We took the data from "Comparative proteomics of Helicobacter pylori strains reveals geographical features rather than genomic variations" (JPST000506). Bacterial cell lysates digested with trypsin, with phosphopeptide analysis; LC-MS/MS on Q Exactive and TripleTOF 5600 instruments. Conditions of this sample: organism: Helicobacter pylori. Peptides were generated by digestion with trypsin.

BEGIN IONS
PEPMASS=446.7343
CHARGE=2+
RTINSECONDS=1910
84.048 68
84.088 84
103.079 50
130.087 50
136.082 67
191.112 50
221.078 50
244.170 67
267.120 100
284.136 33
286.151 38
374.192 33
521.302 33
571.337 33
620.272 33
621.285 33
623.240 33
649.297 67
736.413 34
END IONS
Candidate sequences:
- ENKNYPK | tentative
Measured neutral mass: 891.454 Da
Ion assignments: [(244.170, "y2+"), (649.297, "b5+"), (130.087, "y1-NH3+")]